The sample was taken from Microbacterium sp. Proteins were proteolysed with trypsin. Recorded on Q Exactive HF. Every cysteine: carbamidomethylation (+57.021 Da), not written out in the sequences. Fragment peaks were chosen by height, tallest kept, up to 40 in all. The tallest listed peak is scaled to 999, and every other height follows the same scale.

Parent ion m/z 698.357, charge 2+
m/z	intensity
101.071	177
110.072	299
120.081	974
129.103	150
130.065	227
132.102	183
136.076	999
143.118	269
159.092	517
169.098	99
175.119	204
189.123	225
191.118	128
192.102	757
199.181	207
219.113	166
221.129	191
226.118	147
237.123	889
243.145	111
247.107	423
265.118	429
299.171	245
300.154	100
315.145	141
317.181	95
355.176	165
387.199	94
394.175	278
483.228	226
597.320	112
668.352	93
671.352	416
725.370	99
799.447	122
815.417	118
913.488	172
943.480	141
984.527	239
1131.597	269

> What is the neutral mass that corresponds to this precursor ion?
1394.699 Da [(m/z − 1.00728) × 2].

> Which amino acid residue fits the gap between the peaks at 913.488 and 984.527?
The spacing comes out at 71.039. That corresponds to alanine (A), residue mass 71.037.

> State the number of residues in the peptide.
Residue count: 12.

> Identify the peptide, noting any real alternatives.
* YTFANKPAWQGI (confidence 99%)

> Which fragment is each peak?
y(1)+ +I (132.102), y(2)+ +G (189.123), y(3)+ +Q (317.181), y(6)+ +PAW (671.352), y(7)+ +K (799.447), y(8)+ +N (913.488), y(9)+ +A (984.527), y(10)+ +F (1131.597), b(2)+ +YT (265.118), b(4)+ +FA (483.228), b(6)+ +NK (725.370), y(3)-H2O+ (299.171), y(3)-NH3+ (300.154), b(2)-H2O+ (247.107), b(3)-H2O+ (394.175), a(2)+ (237.123), internal PA (169.098), internal FA-CO (191.118), internal FA (219.113), internal NK (243.145), internal WQ (315.145), internal PAW (355.176), Q immonium (101.071), F immonium (120.081), Y immonium (136.076), W immonium (159.092)

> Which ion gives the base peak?
m/z 136.076 is Y immonium: the immonium ion of tyrosine.

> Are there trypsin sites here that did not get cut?
None.

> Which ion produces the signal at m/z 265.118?
It is b(2)+ at m/z 265.118: the first 2 residues (YT), charge 1+.